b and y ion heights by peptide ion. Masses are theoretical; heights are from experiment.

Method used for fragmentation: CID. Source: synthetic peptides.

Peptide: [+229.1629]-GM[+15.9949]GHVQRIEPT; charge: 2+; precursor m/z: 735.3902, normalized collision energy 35
217.118, int 3 (y(2))
506.271, int 8 (b(7)++)
562.813, int 7 (b(8)++)
615.346, int 3 (y(5))
627.335, int 100 (b(9)++)
628.307, int 17 (b(4))
675.861, int 5 (b(10)++)
727.376, int 8 (b(5))
743.405, int 3 (y(6))
842.473, int 3 (y(7))
855.434, int 2 (b(6))
1036.553, int 3 (y(9))
1253.662, int 3 (b(9))

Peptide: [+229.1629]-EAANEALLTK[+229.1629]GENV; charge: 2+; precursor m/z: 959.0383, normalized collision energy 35
359.213, int 15 (b(1))
418.193, int 1 (y(4))
430.250, int 11 (b(2))
501.287, int 12 (b(3))
551.837, int 1 (y(8)++)
587.356, int 4 (y(9)++)
615.330, int 17 (b(4))
651.877, int 1 (y(10)++)
708.898, int 2 (y(11)++)
744.373, int 41 (b(5))
750.445, int 40 (b(10)++)
775.451, int 21 (y(5))
778.956, int 25 (b(11)++)
779.936, int 4 (y(13)++)
815.410, int 33 (b(6))
843.477, int 66 (b(12)++)
876.499, int 48 (y(6))
900.499, int 100 (b(13)++)
928.494, int 63 (b(7))
989.583, int 24 (y(7))
1041.578, int 25 (b(8))
1102.667, int 18 (y(8))
1142.625, int 10 (b(9))
1173.704, int 28 (y(9))
1302.747, int 9 (y(10))
1416.790, int 12 (y(11))
1487.827, int 11 (y(12))
1499.883, int 1 (b(10))
1558.864, int 10 (y(13))

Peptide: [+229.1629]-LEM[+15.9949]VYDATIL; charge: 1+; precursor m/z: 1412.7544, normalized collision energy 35
472.297, int 11 (b(2))
619.332, int 7 (b(3))
718.401, int 13 (b(4))
881.464, int 20 (b(5))
996.491, int 100 (b(6))
1067.528, int 57 (b(7))
1168.576, int 85 (b(8))
1281.660, int 96 (b(9))

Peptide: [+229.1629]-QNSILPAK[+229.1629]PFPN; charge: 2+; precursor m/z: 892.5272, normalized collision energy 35
358.229, int 5 (b(1))
377.182, int 5 (y(3))
472.272, int 19 (b(2))
474.235, int 4 (y(4))
500.295, int 72 (y(7)++)
556.837, int 1 (y(8)++)
559.304, int 15 (b(3))
655.913, int 100 (b(8)++)
656.895, int 7 (y(10)++)
672.388, int 41 (b(4))
704.440, int 8 (b(9)++)
713.916, int 2 (y(11)++)
777.974, int 98 (b(10)++)
785.472, int 80 (b(5))
826.500, int 12 (b(11)++)
831.493, int 13 (y(5))
902.530, int 3 (y(6))
953.562, int 9 (b(7))
999.582, int 51 (y(7))
1112.667, int 19 (y(8))
1225.751, int 3 (y(9))
1310.820, int 22 (b(8))
1312.783, int 2 (y(10))
1426.826, int 6 (y(11))
1554.941, int 4 (b(10))

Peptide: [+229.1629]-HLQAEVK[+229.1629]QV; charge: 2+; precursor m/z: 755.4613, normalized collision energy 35
340.208, int 2 (b(4)++)
367.229, int 38 (b(1))
451.779, int 5 (y(6)++)
480.313, int 30 (b(2))
572.350, int 1 (y(8)++)
603.403, int 29 (y(3))
608.372, int 32 (b(3))
632.893, int 72 (b(7)++)
679.409, int 17 (b(4))
696.922, int 100 (b(8)++)
702.471, int 32 (y(4))
808.451, int 28 (b(5))
831.514, int 21 (y(5))
902.551, int 38 (y(6))
907.520, int 17 (b(6))
1030.609, int 40 (y(7))
1143.693, int 55 (y(8))
1264.778, int 2 (b(7))

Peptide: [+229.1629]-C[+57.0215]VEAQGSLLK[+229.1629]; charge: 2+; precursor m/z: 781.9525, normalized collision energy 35
376.276, int 73 (y(1))
390.201, int 56 (b(1))
437.782, int 2 (y(6)++)
473.300, int 4 (y(7)++)
489.360, int 75 (y(2))
537.821, int 1 (y(8)++)
587.356, int 3 (y(9)++)
602.444, int 24 (y(3))
618.312, int 100 (b(3))
689.476, int 73 (y(4))
746.497, int 89 (y(5))
817.408, int 55 (b(5))
874.556, int 53 (y(6))
945.593, int 78 (y(7))
961.461, int 27 (b(7))
1074.545, int 85 (b(8))
1173.704, int 38 (y(9))
1187.629, int 51 (b(9))